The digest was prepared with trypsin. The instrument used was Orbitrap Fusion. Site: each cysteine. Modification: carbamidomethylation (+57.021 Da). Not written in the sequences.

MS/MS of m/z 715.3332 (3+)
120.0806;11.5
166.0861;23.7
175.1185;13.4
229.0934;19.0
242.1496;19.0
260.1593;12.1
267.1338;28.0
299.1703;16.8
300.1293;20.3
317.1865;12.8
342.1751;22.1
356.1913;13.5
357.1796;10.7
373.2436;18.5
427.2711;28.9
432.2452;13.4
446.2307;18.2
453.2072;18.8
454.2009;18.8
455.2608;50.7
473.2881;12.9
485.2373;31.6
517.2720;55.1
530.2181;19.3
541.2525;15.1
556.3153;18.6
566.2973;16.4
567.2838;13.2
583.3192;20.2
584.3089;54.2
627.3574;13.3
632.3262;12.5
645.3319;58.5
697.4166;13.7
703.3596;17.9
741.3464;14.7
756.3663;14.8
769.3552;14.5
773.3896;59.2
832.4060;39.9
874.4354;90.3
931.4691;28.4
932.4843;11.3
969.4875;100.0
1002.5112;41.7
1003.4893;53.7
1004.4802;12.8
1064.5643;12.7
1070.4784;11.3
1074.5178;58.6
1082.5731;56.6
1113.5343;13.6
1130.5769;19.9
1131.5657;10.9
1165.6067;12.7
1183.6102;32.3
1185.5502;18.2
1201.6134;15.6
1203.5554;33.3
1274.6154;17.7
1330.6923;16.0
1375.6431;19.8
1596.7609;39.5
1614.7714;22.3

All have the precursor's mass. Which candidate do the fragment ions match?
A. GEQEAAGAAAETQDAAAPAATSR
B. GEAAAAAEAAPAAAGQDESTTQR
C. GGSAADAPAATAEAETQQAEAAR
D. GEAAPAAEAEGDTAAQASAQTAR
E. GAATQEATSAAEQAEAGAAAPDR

It's C: GGSAADAPAATAEAETQQAEAAR.

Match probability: 0.99
Marked peaks: y(1) (175.1185) | y(4) (446.2307) | y(5) (517.2720) | b(7) (530.2181) | y(6) (645.3319) | y(7)-NH3 (756.3663) | b(10) (769.3552) | y(7) (773.3896) | y(8) (874.4354) | y(9) (1003.4893) | b(13) (1070.4784) | y(10) (1074.5178) | y(11)-H2O (1185.5502) | y(11) (1203.5554) | y(13) (1375.6431) | y(16)-H2O (1596.7609) | y(16) (1614.7714)